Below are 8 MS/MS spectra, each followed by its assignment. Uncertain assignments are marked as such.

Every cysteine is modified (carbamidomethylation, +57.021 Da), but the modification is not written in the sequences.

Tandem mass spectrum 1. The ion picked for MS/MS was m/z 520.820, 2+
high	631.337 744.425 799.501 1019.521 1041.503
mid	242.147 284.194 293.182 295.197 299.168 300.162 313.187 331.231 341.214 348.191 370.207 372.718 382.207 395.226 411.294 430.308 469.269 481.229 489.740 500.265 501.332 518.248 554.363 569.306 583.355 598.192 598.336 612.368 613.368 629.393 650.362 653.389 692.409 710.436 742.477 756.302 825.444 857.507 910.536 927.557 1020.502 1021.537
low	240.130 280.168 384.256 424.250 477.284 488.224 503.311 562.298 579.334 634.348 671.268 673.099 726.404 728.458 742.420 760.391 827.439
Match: LQGLQAVLAK, probability 0.99
Marked peaks: 331.23 (y3), 430.31 (y4), 501.33 (y5), 629.39 (y6), 742.48 (y7), 799.50 (y8), 927.56 (y9), 242.15 (b2), 299.17 (b3), 612.37 (y6-NH3), 910.54 (y9-NH3), 395.23 (b4-NH3), 692.41 (b7-H2O), 284.19 (int AVL), 313.19 (int LQA), 370.21 (int GLQA)

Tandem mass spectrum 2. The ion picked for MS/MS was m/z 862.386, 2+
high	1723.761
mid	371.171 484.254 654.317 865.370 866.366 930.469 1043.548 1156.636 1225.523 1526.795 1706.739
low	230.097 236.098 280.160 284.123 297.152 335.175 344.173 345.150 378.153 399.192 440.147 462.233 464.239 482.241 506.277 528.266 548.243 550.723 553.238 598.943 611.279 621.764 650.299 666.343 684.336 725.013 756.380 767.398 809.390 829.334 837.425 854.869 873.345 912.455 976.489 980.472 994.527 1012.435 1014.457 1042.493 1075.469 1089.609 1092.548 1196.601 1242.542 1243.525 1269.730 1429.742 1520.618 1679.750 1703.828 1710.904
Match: RTEFDTDFTEFMGK, probability 0.90
Marked peaks: 335.18 (y3), 482.24 (y4), 611.28 (y5), 1075.47 (y9), 865.37 (b7), 1012.44 (b8), 1242.54 (b10), 621.76 (b10++), 1520.62 (b12), 548.24 (b9-H2O++), 1225.52 (b10-NH3), 1723.76 (precursor), 866.37 (b7 M+1)

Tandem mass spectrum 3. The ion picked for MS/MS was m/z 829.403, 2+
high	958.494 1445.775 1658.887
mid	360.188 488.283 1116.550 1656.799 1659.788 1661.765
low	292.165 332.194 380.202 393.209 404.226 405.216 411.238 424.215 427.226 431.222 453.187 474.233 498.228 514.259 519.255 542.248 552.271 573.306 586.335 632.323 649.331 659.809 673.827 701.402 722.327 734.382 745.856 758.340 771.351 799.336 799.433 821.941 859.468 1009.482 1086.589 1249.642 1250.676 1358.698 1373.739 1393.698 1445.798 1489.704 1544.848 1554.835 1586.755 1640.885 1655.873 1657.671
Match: APSGTQPCPLPQYNK, probability 0.90
Marked peaks: 424.22 (y3), 552.27 (y4), 649.33 (y5), 859.47 (y7), 1116.55 (y9), 1489.70 (y13), 1586.76 (y14), 542.25 (b6), 799.34 (b8), 1009.48 (b10), 514.26 (a6)

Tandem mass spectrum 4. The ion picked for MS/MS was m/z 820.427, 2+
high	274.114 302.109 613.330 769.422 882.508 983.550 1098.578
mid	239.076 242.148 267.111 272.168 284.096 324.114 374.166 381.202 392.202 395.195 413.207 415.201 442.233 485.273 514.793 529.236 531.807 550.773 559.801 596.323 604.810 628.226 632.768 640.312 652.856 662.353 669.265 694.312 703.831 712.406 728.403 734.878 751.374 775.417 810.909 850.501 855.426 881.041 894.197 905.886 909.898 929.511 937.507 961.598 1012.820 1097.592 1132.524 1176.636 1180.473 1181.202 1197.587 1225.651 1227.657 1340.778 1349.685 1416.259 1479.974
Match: DWIQNTLGVSLEHK, probability 0.99
Marked peaks: 413.21 (y3), 613.33 (y5), 712.41 (y6), 769.42 (y7), 882.51 (y8), 983.55 (y9), 1097.59 (y10), 1225.65 (y11), 302.11 (b2), 415.20 (b3), 1227.66 (b11), 604.81 (y11-NH3++), 274.11 (a2)

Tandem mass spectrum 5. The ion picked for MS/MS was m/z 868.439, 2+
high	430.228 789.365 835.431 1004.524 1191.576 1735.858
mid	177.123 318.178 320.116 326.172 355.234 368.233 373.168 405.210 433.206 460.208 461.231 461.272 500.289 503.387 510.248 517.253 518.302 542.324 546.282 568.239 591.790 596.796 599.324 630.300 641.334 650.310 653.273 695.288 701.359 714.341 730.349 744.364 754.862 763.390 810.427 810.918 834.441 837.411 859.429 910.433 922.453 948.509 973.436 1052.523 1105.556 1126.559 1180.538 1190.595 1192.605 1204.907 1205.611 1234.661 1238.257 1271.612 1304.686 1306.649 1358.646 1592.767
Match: GFLDLADGISDEKLDK, probability 0.90
Marked peaks: 1004.52 (y9), 1190.60 (y11), 318.18 (b3), 433.21 (b4), 546.28 (b5), 789.37 (b8), 730.35 (y6-NH3), 599.32 (b6-H2O), 714.34 (b7-H2O), 405.21 (a4), 859.43 (precursor-H2O++), 1735.86 (precursor)

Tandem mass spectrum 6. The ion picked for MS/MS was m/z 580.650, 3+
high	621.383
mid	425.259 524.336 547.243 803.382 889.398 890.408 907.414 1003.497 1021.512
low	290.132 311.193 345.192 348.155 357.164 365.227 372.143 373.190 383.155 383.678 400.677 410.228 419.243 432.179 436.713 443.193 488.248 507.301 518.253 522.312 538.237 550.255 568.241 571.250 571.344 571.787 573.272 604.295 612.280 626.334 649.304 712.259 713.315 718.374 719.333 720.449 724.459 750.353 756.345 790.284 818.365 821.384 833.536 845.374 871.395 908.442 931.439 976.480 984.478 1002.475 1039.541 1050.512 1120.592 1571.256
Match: APFQSSTTSLVPVHLR, probability 0.90
Marked peaks: 425.26 (y3), 524.34 (y4), 621.38 (y5), 311.19 (y5++), 720.45 (y6), 833.54 (y7), 719.33 (b7), 907.41 (b9), 507.30 (y4-NH3), 889.40 (b9-H2O), 1002.48 (b10-H2O), 290.13 (int STT)

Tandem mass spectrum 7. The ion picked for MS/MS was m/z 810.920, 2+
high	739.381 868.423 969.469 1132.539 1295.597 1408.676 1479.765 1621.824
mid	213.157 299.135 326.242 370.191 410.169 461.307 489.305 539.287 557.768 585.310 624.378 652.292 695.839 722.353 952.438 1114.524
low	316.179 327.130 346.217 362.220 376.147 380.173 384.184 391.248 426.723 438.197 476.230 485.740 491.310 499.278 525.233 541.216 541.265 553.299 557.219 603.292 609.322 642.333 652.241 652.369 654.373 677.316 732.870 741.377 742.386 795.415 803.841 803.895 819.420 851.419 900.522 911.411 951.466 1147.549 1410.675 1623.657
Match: VILYYTEPGSHVSR, probability 0.99
Marked peaks: 585.31 (y5), 642.33 (y6), 739.38 (y7), 370.19 (y7++), 868.42 (y8), 969.47 (y9), 1132.54 (y10), 1295.60 (y11), 1408.68 (y12), 213.16 (b2), 326.24 (b3), 489.31 (b4), 652.37 (b5), 722.35 (y7-NH3), 951.47 (y9-H2O), 952.44 (y9-NH3), 476.23 (y9-H2O++), 1114.52 (y10-H2O), 557.77 (y10-H2O++), 695.84 (y12-H2O++), 461.31 (a4), 624.38 (a5), 299.14 (int YY-CO), 327.13 (int YY), 541.27 (int LYYT), 553.30 (int ILYY), 557.22 (int YYTE)

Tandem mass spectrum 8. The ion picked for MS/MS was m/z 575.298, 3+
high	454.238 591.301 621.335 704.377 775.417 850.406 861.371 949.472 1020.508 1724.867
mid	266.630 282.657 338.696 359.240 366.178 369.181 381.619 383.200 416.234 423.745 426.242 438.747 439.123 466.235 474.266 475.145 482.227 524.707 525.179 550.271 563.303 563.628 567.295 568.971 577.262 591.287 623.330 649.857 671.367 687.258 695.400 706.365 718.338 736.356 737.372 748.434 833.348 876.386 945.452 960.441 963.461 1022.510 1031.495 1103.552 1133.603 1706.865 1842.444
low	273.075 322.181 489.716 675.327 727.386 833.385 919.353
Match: EVKSKTM(+15.99)EALESLSR, probability 0.70 or another sequence or form, probability 0.30
Marked peaks: 591.30 (y5), 775.42 (y7), 949.47 (b8), 1020.51 (b9), 1133.60 (b10), 567.30 (b10++), 675.33 (b12++), 426.24 (b4-H2O), 466.24 (b8-H2O++)

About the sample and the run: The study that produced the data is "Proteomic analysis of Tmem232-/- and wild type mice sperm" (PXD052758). The origin of the sample is Mus musculus. The study asks how loss of the transmembrane protein TMEM232 causes immotile, malformed sperm and male infertility in mice. Sperm from caudal epididymides of three Tmem232 knockout and three wild-type adult mice were compared by TMT-labelled quantitative proteomics. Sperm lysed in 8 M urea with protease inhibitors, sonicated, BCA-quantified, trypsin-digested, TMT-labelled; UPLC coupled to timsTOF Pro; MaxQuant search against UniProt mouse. Protein digestion was performed with trypsin. Spectra from timsTOF Pro. Processing: isotope clusters collapsed and converted to charge 1; other peaks left as measured.